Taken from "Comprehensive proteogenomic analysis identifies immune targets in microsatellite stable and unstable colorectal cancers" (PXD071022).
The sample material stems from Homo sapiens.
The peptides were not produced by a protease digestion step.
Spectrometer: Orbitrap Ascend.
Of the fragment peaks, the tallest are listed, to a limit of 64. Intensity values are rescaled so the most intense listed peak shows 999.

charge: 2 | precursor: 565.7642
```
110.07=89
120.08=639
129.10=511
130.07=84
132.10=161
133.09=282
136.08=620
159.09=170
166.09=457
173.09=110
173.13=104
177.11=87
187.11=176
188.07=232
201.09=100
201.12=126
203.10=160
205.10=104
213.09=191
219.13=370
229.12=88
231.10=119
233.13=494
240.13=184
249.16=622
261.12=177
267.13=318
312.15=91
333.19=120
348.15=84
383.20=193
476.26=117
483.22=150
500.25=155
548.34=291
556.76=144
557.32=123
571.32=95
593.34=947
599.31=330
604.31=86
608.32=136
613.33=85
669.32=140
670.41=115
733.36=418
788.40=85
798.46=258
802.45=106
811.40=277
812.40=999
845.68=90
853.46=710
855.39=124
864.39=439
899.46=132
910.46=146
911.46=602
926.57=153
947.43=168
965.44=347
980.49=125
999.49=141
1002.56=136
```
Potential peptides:
- KEFAQEMTF (99%)
PTMs: none; Elemental formula: C51H75N11O16S; Precursor error: +2.2 ppm; Intensity explained: 23%; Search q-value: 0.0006; Protein: Sushi domain-containing protein 1 (SUSD1, Q6UWL2); Precursor neutral mass: 1129.514 Da; Order taken from the database: K1-A4
Ions assigned:
```
110.07=89 [n/a]
120.08=639 [imm. F]
129.10=511 [n/a]
130.07=84 [n/a]
132.10=161 [n/a]
133.09=282 [n/a]
136.08=620 [n/a]
159.09=170 [n/a]
166.09=457 [y1]
173.09=110 [n/a]
173.13=104 [n/a]
177.11=87 [n/a]
187.11=176 [n/a]
188.07=232 [n/a]
201.09=100 [n/a]
201.12=126 [n/a]
203.10=160 [n/a]
205.10=104 [n/a]
213.09=191 [n/a]
219.13=370 [n/a]
229.12=88 [n/a]
231.10=119 [n/a]
233.13=494 [n/a]
240.13=184 [b2-H2O]
249.16=622 [n/a]
261.12=177 [n/a]
267.13=318 [y2]
312.15=91 [n/a]
333.19=120 [n/a]
348.15=84 [int. EFA]
383.20=193 [n/a]
476.26=117 [b4]
483.22=150 [b8(2+)]
500.25=155 [n/a]
548.34=291 [n/a]
556.76=144 [precursor-H2O(2+)]
557.32=123 [n/a]
571.32=95 [n/a]
593.34=947 [n/a]
599.31=330 [n/a]
604.31=86 [b5]
608.32=136 [n/a]
613.33=85 [n/a]
669.32=140 [n/a]
670.41=115 [n/a]
733.36=418 [b6]
788.40=85 [n/a]
798.46=258 [n/a]
802.45=106 [n/a]
811.40=277 [n/a]
812.40=999 [n/a]
845.68=90 [n/a]
853.46=710 [n/a]
855.39=124 [n/a]
864.39=439 [b7]
899.46=132 [n/a]
910.46=146 [n/a]
911.46=602 [n/a]
926.57=153 [n/a]
947.43=168 [b8-H2O]
965.44=347 [b8]
980.49=125 [n/a]
999.49=141 [n/a]
1002.56=136 [n/a]
```
Another precursor seems to contribute: KSIDLIQKW (2+), giving y1 205.10, y2 333.19, b6 670.41, y6 802.45, b8 926.57, y8 1002.56